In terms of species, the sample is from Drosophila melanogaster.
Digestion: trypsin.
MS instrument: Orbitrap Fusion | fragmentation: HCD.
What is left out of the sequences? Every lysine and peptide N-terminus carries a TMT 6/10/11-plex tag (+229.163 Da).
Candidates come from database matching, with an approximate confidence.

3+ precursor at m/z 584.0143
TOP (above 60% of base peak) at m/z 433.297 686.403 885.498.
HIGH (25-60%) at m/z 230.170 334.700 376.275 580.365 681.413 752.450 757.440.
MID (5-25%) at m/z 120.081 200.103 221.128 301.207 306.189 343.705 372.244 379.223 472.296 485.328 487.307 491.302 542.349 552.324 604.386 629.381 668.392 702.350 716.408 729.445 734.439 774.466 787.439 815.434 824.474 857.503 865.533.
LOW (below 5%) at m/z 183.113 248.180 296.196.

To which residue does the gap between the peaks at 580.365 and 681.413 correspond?
gap=101.048; residue=threonine (T); residue mass=101.048

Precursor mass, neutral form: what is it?
The calculation (m/z − 1.00728) × 3 returns 1749.021 Da.

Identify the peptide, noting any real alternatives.
AALGSGAQIATFGK
Confidence: 99%

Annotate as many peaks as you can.
433.297 -> y(2); 686.403 -> b(6); 885.498 -> b(8); 681.413 -> y(4); 757.440 -> b(7); 580.365 -> y(3); 376.275 -> y(1); 752.450 -> y(5); 230.170 -> tag ion; 485.328 -> b(3); 629.381 -> b(5); 372.244 -> b(2); 542.349 -> b(4); 734.439 -> y(5)-H2O; 120.081 -> imm F; 857.503 -> a(8); 729.445 -> a(7); 716.408 -> y(13)-H2O²⁺; 301.207 -> b(1); 668.392 -> b(6)-H2O; 552.324 -> y(9)-H2O²⁺; 200.103 -> int AQ; 865.533 -> y(6)

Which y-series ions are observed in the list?
y1, y2, y3, y4, y5 and y6.

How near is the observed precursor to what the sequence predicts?
+1.1 ppm, based on a calculated m/z of 584.0136.

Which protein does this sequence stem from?
RE38146p (Dmel\CG8323, Q7JZE8), residues 179 to 192.

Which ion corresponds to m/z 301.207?
Ion: b(1). m/z: 301.207. Corresponds to the first residue (A), charge 1+.